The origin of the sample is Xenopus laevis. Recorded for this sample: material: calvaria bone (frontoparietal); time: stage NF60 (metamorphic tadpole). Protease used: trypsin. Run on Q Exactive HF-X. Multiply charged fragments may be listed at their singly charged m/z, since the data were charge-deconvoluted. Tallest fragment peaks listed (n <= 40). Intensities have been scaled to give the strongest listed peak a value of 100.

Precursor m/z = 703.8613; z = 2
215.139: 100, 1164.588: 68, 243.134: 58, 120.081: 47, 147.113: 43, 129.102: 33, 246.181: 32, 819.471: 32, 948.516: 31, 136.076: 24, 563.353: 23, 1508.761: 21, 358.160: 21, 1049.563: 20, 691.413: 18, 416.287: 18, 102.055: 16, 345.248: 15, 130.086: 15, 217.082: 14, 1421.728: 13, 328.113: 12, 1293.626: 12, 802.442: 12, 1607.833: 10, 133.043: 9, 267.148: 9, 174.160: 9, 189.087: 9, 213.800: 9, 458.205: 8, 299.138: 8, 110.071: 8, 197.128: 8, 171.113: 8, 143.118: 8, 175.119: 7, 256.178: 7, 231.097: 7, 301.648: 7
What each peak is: y1 +K (147.113) | y2 +V (246.181) | y3 +V (345.248) | y4 +A (416.287) | y5 +F (563.353) | y6 +Q (691.413) | y7 +Q (819.471) | y8 +E (948.516) | y9 +T (1049.563) | y10 +D (1164.588) | y11 +E (1293.626) | b2 +LE (243.134) | b3 +D (358.160) | y1-H2O (129.102) | y1-NH3 (130.086) | y7-NH3 (802.442) | a2 (215.139) | internal AV-CO (143.118) | internal AV (171.113) | internal DT-CO (189.087) | internal DT (217.082) | internal TE (231.097) | immonium E (102.055) | immonium F (120.081)
Possible identities:
1. LEDTEQQFAVVK, near certain
PTMs: none
Molecular formula: C62H99N15O22
Cleavages seen: 11 of 11
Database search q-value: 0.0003
Neutral mass: 1405.708 Da
Residues the ladder does not order: none